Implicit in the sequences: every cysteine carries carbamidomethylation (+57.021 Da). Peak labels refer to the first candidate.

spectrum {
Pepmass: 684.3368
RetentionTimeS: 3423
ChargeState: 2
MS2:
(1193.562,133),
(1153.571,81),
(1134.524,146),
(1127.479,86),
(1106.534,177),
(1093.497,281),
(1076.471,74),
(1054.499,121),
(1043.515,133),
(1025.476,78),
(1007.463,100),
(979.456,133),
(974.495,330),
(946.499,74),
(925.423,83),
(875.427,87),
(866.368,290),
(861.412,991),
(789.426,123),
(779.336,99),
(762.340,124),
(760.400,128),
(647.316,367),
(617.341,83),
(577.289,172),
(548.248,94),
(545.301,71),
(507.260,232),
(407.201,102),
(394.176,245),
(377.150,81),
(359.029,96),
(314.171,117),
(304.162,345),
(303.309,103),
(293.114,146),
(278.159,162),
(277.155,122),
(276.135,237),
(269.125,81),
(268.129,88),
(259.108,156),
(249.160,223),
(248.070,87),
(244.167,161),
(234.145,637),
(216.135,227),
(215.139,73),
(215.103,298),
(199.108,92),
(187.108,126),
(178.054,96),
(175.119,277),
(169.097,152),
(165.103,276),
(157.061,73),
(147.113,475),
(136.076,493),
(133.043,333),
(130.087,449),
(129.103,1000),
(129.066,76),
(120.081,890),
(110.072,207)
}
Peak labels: 120.081 (Imm-F), 129.103 (y(1)-H2O), 130.087 (y(1)-NH3), 133.043 (Imm-C(cam)), 147.113 (y(1)), 187.108 (a(2)), 215.103 (b(2)), 216.135 (y(2)-H2O), 234.145 (y(2)), 248.070 (internal-CS), 314.171 (b(3)), 377.150 (y(3)-NH3), 394.176 (y(3)), 507.260 (y(4)), 548.248 (internal-FRED), 577.289 (y(9) 2+), 617.341 (b(5)), 861.412 (b(7)), 946.499 (a(8)), 974.495 (b(8)), 1054.499 (y(8)), 1106.534 (a(9)), 1134.524 (b(9)), 1153.571 (y(9))
Leading candidate: VDVFREDLCSK
Confidence: secure
Other candidates: none found
PTMs: only the fixed ones
Calculated mass: 1366.6551 Da
Matched intensity: 55%
Bonds covered: 7 of 10
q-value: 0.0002
Organism: Mus musculus
Observed mass: 1366.659 Da

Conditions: Species: Mus musculus. Sample conditions: strain: C57BL/6J; material: isolated lung alveolar type 2 cells; genotype: Sftpc I73T knock-in with Emc3 deletion in AT2 cells (I73T/CreERT;Emc3 flox/flox). Proteins were digested with trypsin. Note that the data were acquired on Q Exactive HF with HCD fragmentation.